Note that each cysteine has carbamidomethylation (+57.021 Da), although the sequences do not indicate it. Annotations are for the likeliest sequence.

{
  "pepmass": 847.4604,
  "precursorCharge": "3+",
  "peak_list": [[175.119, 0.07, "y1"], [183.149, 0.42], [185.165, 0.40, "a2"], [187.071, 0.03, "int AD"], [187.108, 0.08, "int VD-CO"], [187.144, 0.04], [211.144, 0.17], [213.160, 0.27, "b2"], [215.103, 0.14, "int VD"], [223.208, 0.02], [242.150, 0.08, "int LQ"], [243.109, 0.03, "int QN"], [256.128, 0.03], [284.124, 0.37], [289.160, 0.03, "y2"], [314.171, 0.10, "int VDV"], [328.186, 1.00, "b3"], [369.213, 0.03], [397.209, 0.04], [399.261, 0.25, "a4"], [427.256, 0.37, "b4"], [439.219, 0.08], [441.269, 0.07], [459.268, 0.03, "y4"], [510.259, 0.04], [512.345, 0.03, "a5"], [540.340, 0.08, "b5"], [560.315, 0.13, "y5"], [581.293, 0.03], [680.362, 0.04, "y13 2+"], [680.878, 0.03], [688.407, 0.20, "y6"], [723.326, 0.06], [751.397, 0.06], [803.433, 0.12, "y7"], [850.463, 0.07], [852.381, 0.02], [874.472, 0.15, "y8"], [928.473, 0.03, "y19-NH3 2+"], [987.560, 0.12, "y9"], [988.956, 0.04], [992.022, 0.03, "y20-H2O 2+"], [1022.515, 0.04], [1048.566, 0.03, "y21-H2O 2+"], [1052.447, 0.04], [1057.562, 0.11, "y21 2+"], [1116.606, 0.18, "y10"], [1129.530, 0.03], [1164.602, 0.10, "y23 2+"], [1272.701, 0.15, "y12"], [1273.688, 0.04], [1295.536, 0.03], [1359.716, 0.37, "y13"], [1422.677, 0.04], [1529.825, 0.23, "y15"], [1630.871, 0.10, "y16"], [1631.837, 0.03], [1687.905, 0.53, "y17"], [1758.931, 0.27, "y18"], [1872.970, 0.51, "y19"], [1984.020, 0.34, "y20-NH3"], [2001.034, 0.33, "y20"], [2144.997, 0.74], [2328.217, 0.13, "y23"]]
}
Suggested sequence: IVDVLQNAGTGLSGVELADKTGINR
Confidence: 99%
Competing matches: none
Modified residues: none
Calculated mass: 2539.3606 Da
Matched intensity: 73%
Bonds covered: 20 of 24
Protein: Uncharacterized protein (NVIE_016560, A0A060HH70)
Location: 14-38
Organism: Nitrososphaera viennensis
Neutral mass: 2539.359 Da
Stretches of unproven order: I1-V2, G11-L12, G14-V15, G22-I23

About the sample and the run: organism=Nitrososphaera viennensis EN76. Recorded for this sample: strain: EN76; material: cells; treatment: copper limitation (TETA chelator); time: 13 days; extract: TRIzol protein extract. Proteolysis: trypsin. What were the spectra measured on? Q Exactive Plus. Fragment peaks have been charge-reduced to 1+ wherever their charge could be determined.